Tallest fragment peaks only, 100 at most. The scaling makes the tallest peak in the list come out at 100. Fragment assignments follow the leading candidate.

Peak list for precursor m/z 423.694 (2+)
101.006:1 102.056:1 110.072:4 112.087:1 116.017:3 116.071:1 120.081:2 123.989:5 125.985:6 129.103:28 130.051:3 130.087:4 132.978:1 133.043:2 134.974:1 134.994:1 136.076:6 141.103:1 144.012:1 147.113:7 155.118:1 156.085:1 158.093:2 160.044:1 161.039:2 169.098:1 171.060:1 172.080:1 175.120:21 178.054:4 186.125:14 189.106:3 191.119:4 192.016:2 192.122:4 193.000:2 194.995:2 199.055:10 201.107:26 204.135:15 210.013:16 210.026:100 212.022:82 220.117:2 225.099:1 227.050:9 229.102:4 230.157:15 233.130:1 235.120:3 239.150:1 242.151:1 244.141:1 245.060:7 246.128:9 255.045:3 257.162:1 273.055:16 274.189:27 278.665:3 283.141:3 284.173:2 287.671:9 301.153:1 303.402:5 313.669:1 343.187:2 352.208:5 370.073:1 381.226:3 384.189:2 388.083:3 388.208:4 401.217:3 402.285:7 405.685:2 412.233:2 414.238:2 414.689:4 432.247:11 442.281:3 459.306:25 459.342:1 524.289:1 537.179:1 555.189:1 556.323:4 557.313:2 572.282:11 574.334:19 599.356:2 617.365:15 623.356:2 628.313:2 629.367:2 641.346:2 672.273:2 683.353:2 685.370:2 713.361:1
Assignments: 175.12 = y1 +R; 274.19 = y2 +V; 402.29 = y3 +K; 459.31 = y4 +G; 230.16 = y4^2; 574.33 = y5 +D; 287.67 = y5^2; 273.06 = b2 +C[Pyro-carbamidomethyl]E; 388.08 = b3 +D; 672.27 = b6 +GKV; 158.09 = y1-17; 257.16 = y2-17; 442.28 = y4-17; 556.32 = y5-18; 278.67 = y5-18^2; 685.37 = y6-18; 343.19 = y6-18^2; 255.05 = b2-18; 370.07 = b3-18; 555.19 = b5-18; 116.02 = a1; 245.06 = a2; 414.69 = prec-18^2; 301.15 = internal-DGK; 102.06 = immonium E; 112.09 = immonium R-17
Top hit: C[Pyro-carbamidomethyl]EDGKVR
Chance of being right: 75%
Could also be: n/a

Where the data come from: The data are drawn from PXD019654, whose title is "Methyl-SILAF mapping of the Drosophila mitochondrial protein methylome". Species: Drosophila melanogaster. The protein sample was treated with trypsin for digestion. The fragments were produced by HCD.